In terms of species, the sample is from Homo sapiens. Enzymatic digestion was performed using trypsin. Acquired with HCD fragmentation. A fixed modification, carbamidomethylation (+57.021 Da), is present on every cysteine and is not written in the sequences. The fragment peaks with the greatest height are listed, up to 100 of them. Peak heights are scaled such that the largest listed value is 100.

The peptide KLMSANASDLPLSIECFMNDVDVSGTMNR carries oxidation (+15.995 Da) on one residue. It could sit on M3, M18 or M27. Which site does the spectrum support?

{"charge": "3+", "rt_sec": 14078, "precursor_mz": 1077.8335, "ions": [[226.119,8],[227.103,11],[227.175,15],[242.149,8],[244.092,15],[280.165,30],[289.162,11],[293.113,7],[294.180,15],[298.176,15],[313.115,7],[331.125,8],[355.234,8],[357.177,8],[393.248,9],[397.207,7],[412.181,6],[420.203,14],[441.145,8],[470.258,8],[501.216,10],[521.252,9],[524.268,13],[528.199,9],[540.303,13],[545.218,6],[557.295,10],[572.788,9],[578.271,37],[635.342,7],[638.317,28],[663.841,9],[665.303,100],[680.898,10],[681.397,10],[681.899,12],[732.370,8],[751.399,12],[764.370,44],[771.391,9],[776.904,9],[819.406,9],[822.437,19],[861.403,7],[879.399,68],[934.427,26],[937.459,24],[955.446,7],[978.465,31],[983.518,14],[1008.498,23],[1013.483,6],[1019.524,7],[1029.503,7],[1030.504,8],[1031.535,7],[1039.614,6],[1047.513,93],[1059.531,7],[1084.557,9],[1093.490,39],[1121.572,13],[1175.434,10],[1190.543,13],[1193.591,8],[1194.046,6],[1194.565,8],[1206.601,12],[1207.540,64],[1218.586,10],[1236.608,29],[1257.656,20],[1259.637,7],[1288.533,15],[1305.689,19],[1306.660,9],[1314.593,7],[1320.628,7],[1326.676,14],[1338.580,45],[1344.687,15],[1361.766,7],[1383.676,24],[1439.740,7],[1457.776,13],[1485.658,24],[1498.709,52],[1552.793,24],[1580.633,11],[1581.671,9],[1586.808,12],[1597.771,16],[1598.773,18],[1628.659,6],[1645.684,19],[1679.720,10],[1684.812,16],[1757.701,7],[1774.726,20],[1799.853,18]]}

The evidence from b9 at 934.427, b10 at 1047.513 and y12 at 1338.580 fits M3 and not M18. Localization to M3 is in line with y6 at 665.303, y8 at 879.399 and b10 at 1047.513; localization to M27 is not. M3 is the modified position, so the peptide reads KLM[+15.9949]SANASDLPLSIECFMNDVDVSGTMNR.

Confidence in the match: 0.99
Fragment assignments:
ion	m/z
y2 +NR	289.162
y3 +M	420.203
y4 +T	521.252
y5 +G	578.271
y6 +S	665.303
y7 +V	764.370
y8 +D	879.399
y9 +V	978.465
y10 +D	1093.490
y11 +N	1207.540
y12 +M	1338.580
y13 +F	1485.658
y14 +C	1645.684
y15 +E	1774.726
b7	732.370
b8 +S	819.406
b9 +D	934.427
b10 +L	1047.513
b10²⁺	524.268
b11²⁺ +P	572.788
b12 +L	1257.656
b13 +S	1344.687
b14 +I	1457.776
b15 +E	1586.808
y8-H2O	861.403
y14-NH3	1628.659
y15-NH3	1757.701
b10-CH4SO	983.518
b10-H2O	1029.503
b10-NH3	1030.504
b13-H2O	1326.676
b13-H2O²⁺	663.841
b14-H2O	1439.740
a10	1019.524
int(PLS-H2O)	280.165
int(PLS)	298.176
int(PLSIE)	540.303